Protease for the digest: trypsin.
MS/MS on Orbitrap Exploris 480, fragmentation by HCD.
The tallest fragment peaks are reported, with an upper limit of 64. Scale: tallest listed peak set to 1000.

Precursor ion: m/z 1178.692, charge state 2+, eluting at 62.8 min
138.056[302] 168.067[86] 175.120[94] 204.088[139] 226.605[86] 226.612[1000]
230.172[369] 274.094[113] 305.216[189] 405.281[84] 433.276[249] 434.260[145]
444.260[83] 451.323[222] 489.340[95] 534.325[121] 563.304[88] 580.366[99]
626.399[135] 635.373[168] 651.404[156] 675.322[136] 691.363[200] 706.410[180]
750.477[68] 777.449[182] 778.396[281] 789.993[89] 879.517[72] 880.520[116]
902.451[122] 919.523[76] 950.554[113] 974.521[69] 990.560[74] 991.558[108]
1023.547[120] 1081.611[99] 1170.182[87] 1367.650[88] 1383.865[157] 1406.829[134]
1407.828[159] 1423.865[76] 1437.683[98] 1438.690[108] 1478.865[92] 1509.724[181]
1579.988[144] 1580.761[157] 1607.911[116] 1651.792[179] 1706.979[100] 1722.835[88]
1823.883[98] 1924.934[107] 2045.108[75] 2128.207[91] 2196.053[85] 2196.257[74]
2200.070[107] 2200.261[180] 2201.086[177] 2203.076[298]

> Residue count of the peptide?
The peptide has 13 residues.

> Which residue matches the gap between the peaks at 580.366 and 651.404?
Difference 71.038, in line with alanine (A) (residue mass 71.037).

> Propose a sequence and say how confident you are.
{"(+304.21)-EEQSPVK(+304.21)AEVAEK(+304.21)": "99%"}

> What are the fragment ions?
tag ion (305.216) | b1 (434.260) | y1 (451.323) | b2 (563.304) | y2 (580.366) | y3 (651.404) | b3 (691.363) | y4 (750.477) | b4 (778.396) | y9^2+ (789.993) | y5 (879.517) | y6 (950.554) | b6 (974.521) | precursor-NH3^2+ (1170.182) | b7 (1406.829) | b7 iso1 (1407.828)
Likely interfering peptide: (+304.21)-QTTAAAAATFSEQVGGGSGGAGR, charge 2, m/z 1178.60; its peaks: y1 (175.120) | b2 (534.325) | b3 (635.373) | y9 (675.322) | b4 (706.410) | b5 (777.449) | y11 (902.451) | b7 (919.523) | b8 (990.560) | y16 (1437.683)